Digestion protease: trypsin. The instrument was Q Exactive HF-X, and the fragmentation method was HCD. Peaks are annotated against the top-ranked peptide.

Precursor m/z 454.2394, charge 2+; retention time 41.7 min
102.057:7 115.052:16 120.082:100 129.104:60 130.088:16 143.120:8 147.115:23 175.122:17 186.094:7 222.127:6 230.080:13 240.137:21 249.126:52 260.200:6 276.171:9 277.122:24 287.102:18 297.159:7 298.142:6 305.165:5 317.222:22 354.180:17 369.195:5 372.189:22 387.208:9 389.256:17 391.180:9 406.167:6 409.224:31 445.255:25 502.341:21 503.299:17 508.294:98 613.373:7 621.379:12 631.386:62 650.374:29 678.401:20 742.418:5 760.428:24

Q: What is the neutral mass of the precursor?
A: 906.464 Da. Working: subtract the proton mass 1.00728 from the m/z, then multiply by 2.

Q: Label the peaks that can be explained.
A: 175.122 y1; 409.224 y3; 508.294 y4; 621.379 y5; 678.401 y6; 115.052 b2; 230.080 b3; 287.102 b4; 305.165 y2-NH3; 120.082 imm(F)

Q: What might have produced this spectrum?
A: GGDGIVSFR, very strong

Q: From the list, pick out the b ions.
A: b2, b3 and b4.

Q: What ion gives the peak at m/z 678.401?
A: The peak at m/z 678.401 is assigned to y6, which represents the last 6 residues (GIVSFR), charge 1+.

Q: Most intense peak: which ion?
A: The ion observed at m/z 120.082 is imm(F). It represents the immonium ion of phenylalanine.

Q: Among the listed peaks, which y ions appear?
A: y1, y3, y4, y5 and y6.